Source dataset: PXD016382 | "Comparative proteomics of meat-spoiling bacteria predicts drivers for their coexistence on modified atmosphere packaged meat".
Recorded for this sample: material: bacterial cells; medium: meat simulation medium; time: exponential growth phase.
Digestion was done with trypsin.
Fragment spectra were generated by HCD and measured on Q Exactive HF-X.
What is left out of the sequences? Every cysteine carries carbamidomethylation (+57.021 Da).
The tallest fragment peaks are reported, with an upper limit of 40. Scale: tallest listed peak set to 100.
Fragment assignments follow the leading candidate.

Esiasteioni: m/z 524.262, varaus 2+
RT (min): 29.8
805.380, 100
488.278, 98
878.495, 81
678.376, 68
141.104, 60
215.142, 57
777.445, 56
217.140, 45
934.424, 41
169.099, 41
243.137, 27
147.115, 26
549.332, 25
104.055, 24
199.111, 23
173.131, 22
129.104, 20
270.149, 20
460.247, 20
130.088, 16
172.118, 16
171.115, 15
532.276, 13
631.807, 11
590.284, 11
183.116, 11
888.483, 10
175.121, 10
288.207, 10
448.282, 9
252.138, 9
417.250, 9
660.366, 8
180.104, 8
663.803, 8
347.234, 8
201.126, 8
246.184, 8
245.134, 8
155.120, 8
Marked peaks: y(7) at 805.380, a(2) at 215.142, y(8) at 934.424, b(2) at 243.137, y(4) at 532.276, y(1) at 175.121, y(2) at 288.207, y(3) at 417.250
Proposed peptide: IEGSEDEIR, probability 0.90
Calculated mass: 1046.4880 Da; Matched intensity: 25%; Bond coverage: 6 of 8; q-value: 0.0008; Source protein: DNA polymerase III PolC-type (polC, A0AAW9JNV0); Order not fixed by the main ion series: G3-E5
Apparently also in the isolation window: APTVETTTVK [z=2] - y(1) at 147.115, b(2) at 169.099, y(2) at 246.184, b(3) at 270.149, y(3) at 347.234, y(4) at 448.282, y(5) at 549.332, y(6) at 678.376, y(7) at 777.445, y(8) at 878.495